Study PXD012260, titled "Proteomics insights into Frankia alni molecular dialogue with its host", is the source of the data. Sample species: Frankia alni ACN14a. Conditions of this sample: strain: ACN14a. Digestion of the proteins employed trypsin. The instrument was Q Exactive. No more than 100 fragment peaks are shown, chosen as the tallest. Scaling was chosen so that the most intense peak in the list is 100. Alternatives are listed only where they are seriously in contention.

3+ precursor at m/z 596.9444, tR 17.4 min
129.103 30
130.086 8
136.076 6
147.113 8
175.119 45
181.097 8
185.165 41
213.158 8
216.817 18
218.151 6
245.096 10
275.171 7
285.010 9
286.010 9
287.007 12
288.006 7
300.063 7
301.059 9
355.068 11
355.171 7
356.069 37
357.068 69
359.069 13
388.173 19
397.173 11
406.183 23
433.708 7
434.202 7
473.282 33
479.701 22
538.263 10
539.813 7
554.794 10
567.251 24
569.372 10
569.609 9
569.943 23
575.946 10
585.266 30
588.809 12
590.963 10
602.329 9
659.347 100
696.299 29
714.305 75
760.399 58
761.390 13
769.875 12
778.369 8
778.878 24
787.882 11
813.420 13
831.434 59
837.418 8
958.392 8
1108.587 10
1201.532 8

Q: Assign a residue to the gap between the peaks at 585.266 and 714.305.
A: The difference is 129.039, which corresponds to glutamate (E), residue mass 129.043.

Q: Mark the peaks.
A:
175.119 y1 +R
473.282 y4 +AQV
602.329 y5 +E
659.347 y6 +G
760.399 y7 +T
831.434 y8 +A
538.263 y10^2+ +PM(ox)
585.266 b5
714.305 b6 +E
406.183 b7^2+ +P
958.392 b8 +M(ox)
479.701 b8^2+
813.420 y8-H2O
778.369 y14-NH3^2+
355.171 b3-H2O
567.251 b5-H2O
696.299 b6-H2O
397.173 b7-H2O^2+
245.096 internal PM(ox)

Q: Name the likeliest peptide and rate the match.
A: ESRPDEPM(ox)ATGEAQVR [0.99]

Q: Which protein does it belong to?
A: Uncharacterized protein (FRAAL0890, Q0RSA8), residues 1402 to 1417.